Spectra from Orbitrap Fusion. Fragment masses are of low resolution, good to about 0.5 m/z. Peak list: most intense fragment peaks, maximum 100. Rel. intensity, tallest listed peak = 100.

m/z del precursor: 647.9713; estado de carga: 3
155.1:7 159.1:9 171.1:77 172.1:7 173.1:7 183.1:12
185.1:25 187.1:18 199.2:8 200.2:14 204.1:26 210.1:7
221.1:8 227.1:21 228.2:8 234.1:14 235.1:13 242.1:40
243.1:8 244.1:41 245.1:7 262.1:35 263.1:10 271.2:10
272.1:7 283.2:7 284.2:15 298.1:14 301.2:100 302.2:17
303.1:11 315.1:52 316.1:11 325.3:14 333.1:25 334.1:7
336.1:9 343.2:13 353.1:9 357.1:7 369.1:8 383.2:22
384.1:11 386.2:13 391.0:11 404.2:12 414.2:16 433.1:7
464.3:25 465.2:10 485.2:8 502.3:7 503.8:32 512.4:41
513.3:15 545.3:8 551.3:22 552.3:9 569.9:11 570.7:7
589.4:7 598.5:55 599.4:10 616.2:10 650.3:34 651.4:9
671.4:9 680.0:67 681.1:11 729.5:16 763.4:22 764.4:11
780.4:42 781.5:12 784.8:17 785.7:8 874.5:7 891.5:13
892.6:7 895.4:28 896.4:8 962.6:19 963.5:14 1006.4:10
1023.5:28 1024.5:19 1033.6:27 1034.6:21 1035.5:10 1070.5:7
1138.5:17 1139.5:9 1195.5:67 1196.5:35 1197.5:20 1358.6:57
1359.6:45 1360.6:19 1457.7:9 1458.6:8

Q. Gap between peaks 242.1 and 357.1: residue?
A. The residue matching the gap of 115.0 is aspartate (D), residue mass 115.0.

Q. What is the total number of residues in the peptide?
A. The peptide has 17 residues.

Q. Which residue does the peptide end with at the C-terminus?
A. R, that is, arginine.

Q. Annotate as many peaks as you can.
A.
185.1,y1 +R(+10)
284.2,y2 +V
383.2,y3 +V
325.3,y5 2+ +HE
780.4,y6 +M
895.4,y7 +D
1023.5,y8 +Q
1138.5,y9 +D
569.9,y9 2+
1195.5,y10 +G
598.5,y10 2+
1358.6,y11 +Y
680.0,y11 2+
1457.7,y12 +V
729.5,y12 2+
171.1,b2 +AV
242.1,b3 +A
357.1,b4 +D
485.2,b5 +Q
763.4,y6-NH3
1006.4,y8-NH3
589.4,y10-H2O 2+
512.4,y4 or y8 2+
764.4,y6-NH3 isotope
781.5,y6 isotope
896.4,y7 isotope
1024.5,y8 isotope
1139.5,y9 isotope
1196.5,y10 isotope
1359.6,y11 isotope
1458.6,y12 isotope

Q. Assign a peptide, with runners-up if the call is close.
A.
1. AVADQVYGDQDMHEVVR(+10) | very high

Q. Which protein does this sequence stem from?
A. OTU domain-containing protein 5 (OTUD5, Q96G74), residues 228 to 244.

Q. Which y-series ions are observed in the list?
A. y1, y2, y3, y5, y6, y7, y8, y9, y10, y11 and y12.